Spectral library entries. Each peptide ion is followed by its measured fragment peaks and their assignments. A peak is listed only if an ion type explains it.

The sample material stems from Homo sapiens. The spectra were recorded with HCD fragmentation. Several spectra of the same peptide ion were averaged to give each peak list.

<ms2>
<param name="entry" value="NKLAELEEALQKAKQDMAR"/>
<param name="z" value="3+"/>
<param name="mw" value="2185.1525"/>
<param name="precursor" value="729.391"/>
<mz>175.118 226.117 243.144 356.225 377.197 620.282 694.876 748.375 819.413 915.971 947.512 972.504 1075.559</mz>
<intensity>407 898 596 298 542 365 318 593 999 778 499 749 516</intensity>
<ion>"y1" "b2-17" "b2" "b3" "y3" "y5" "y12^2" "y6" "y7" "y16^2" "y8" "y17^2" "y9"</ion>
</ms2>
Posterior probability: 99%

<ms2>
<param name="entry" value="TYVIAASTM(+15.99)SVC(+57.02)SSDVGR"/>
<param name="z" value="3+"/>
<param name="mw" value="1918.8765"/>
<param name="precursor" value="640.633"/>
<mz>133.042 136.075 175.118 185.128 232.140 237.123 265.118 331.208 364.186 533.269 620.299 762.322 780.330 879.401 966.430 1049.467 1113.470</mz>
<intensity>71 87 201 59 89 585 441 152 247 143 338 55 999 178 363 53 85</intensity>
<ion>"immonium C(cam)" "immonium Y" "y1" "int(IA)" "y2" "a2" "b2" "y3" "b3" "y5" "y6" "y7-18" "y7" "y8" "y9" "y10-64" "y10"</ion>
</ms2>
Posterior probability: 99%

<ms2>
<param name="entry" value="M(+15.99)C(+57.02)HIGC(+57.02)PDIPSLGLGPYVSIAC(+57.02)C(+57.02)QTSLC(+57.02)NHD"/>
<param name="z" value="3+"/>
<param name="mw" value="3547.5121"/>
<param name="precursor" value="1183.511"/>
<mz>155.081 185.092 233.129 261.124 271.104 280.165 298.176 318.145 355.199 360.191 385.146 445.130 468.281 525.301 530.224 545.177 558.218 658.259 711.269 727.815 745.294 747.278 775.270 846.339 923.357 957.378 987.348 1036.436 1072.441 1100.435 1134.433 1277.430 1294.460 1348.480 1365.501 1478.578 1565.620</mz>
<intensity>234 83 366 335 160 74 63 399 86 62 120 129 55 98 65 384 245 285 116 63 471 63 432 371 189 50 446 274 131 999 285 58 482 78 673 67 540</intensity>
<ion>"int(GP)" "int(PS)" "int(PY-28)" "int(PY)" "y2" "int(IPS-18)" "int(IPS)" "int(GPY)" "int(PSLG)" "int(PYV)" "y3" "b3" "int(PSLGL)" "int(PSLGLG)" "a4" "y4" "b4" "y5" "b6-64" "b13^2" "y6" "a6" "b6" "y7" "b8-64" "y8-17" "b8" "b9-64" "a9" "b9" "y9" "y10-17" "y10" "y11-17" "y11" "y12" "y13"</ion>
</ms2>
Posterior probability: 99%

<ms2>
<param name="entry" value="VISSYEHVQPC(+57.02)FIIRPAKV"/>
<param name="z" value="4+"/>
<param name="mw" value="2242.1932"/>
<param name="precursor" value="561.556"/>
<mz>102.055 110.071 118.086 120.081 133.043 136.076 147.077 173.129 175.072 185.165 201.124 213.160 228.135 230.096 237.135 246.181 258.091 365.194 414.272 570.373 600.850 656.371 677.688 683.457 782.943 796.541 847.464 928.995 943.608 1016.027 1103.637 1200.691</mz>
<intensity>44 89 63 166 42 163 64 47 62 999 57 229 40 97 43 38 78 41 42 92 228 81 223 257 98 204 34 35 207 41 47 146</intensity>
<ion>"immonium E" "immonium H" "y1" "immonium F" "immonium C(cam)" "immonium Y" "int(SS-28)" "int(IS-28)" "int(SS)" "a2" "int(IS)" "b2" "int(VQ)" "int(PC(+57.02)-28)" "int(HV)" "y2" "int(PC(+57.02))" "int(HVQ)" "y4" "y5" "y10^2" "y11-17^2" "y17^3" "y6" "y13^2" "y7" "y14^2" "y15^2" "y8" "y17^2" "y9" "y10"</ion>
</ms2>
Posterior probability: 99%